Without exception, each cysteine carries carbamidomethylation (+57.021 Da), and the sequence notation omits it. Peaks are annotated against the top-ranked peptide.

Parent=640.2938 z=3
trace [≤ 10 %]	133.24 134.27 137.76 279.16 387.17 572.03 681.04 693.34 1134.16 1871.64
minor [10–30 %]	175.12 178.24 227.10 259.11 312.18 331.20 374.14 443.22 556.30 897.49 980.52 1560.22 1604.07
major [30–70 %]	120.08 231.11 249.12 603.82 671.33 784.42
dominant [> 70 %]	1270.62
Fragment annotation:
120.08  imm(F)
175.12  y1
227.10  int(PE)
249.12  a2
259.11  b2-H2O
312.18  y2
374.14  int(PEM[+15.9949])
387.17  b3-H2O
443.22  y3
556.30  y4
671.33  y5
693.34  y11^2
784.42  y6
897.49  y7
1270.62  y10
Best candidate: EFQEDPEM[+15.9949]LLDLMHR, high, 99%
Monoisotopic mass: 1917.8601 Da | Error: -0.3 ppm | Matched intensity: 65% | Backbone bonds with an ion: 9 of 14 | Measured neutral mass: 1917.860 Da | Residues the ladder does not order: E1-E4, P6-M8

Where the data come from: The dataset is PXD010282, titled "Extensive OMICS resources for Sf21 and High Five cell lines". The study's record names Spodoptera frugiperda and Trichoplusia ni. Conditions of this sample: strain: High Five; material: cells; extract: tryptic peptides, high pH reversed-phase prefractionated; method: MaxQuant Andromeda peak list, HCD FTMS. Digestion protease: trypsin. The peak lists were processed by MaxQuant, which moves fragments of known charge to their 1+ m/z.